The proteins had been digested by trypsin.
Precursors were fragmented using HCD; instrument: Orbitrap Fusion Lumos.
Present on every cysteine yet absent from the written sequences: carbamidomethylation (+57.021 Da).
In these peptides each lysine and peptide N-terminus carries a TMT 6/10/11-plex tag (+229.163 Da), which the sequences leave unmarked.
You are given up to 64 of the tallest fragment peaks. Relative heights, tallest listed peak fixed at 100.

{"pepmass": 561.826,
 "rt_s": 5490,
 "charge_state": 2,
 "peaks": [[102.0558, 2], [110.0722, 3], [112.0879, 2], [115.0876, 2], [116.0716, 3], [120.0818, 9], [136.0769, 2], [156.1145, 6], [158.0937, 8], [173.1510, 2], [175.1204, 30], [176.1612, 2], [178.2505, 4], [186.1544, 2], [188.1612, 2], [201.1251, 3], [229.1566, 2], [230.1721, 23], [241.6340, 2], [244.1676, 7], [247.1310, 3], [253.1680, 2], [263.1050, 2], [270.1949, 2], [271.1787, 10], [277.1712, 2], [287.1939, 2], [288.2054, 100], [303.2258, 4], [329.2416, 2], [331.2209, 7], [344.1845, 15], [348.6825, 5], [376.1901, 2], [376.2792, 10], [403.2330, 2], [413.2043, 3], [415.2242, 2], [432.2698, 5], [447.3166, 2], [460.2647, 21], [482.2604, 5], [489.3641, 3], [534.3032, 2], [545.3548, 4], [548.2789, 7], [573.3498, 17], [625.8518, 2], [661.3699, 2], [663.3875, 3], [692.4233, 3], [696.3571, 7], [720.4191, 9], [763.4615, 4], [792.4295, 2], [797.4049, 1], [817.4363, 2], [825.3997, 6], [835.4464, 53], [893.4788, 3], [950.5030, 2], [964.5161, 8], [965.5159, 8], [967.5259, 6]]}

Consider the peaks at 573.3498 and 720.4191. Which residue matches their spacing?
Subtraction gives 147.0693, which matches the residue mass of phenylalanine (F) (147.0684).

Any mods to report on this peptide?
Reportable modification: yes; deamidation on N5.

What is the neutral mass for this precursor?
(m/z − 1.00728) × 2 = 1121.637 Da.

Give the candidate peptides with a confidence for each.
TELFN[+0.9840]LR 0.99

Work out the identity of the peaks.
- y1, 175.1204
- y2, 288.2054
- y3, 403.2330
- y5, 663.3875
- y6, 792.4295
- b1, 331.2209
- b2, 460.2647
- b3, 573.3498
- b4, 720.4191
- b5, 835.4464
- y1-NH3, 158.0937
- y2-H2O, 270.1949
- y2-NH3, 271.1787
- b5-H2O, 817.4363
- a1, 303.2258
- a2, 432.2698
- a3, 545.3548
- a4, 692.4233
- internal-FN[+0.9840], 263.1050
- internal-LFN[+0.9840], 376.1901
- immonium E, 102.0558
- immonium R-NH3, 112.0879
- immonium F, 120.0818
- intact tag, 230.1721